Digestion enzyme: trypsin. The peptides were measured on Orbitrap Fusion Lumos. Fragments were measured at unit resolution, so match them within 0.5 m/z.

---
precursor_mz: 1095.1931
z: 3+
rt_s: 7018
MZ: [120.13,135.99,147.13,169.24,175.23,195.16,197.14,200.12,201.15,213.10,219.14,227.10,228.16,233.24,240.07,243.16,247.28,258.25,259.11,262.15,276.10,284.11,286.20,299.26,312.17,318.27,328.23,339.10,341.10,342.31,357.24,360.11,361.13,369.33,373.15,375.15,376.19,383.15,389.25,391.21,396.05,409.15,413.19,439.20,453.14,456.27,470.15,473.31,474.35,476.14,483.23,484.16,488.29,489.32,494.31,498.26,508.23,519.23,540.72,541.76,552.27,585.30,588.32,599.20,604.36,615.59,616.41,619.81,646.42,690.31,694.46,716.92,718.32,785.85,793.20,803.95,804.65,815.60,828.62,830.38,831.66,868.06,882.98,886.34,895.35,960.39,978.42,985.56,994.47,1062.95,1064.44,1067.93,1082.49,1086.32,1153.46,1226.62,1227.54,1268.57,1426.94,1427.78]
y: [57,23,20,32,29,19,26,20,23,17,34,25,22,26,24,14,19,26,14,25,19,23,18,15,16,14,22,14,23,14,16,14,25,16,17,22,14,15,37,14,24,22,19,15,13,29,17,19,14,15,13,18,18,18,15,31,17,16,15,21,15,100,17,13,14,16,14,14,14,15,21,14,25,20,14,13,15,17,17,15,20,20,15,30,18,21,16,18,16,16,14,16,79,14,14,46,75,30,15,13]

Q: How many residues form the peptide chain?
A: 28 residues in total.

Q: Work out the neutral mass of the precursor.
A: The calculation (m/z − 1.00728) × 3 returns 3282.557 Da.

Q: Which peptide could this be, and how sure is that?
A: VFNFNDEQYEEFINLLDAPVADDPVIEK [firm, 99%]

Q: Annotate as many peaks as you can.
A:
- 120.13: imm. F
- 135.99: imm. Y
- 147.13: y1
- 219.14: a2
- 276.10: y2
- 361.13: b3
- 389.25: y3
- 488.29: y4
- 508.23: b4
- 541.76: y10^2
- 585.30: y5
- 886.34: y8
- 895.35: b14^2
- 985.56: y9
- 1082.49: y10
- 1153.46: y11
- 1268.57: y12

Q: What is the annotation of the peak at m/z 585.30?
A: At m/z 585.30 the ion is y5, which denotes the last 5 residues (PVIEK), charge 1+.

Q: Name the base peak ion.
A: That peak, m/z 585.30, is y5: the last 5 residues (PVIEK), charge 1+.

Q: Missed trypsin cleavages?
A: Zero.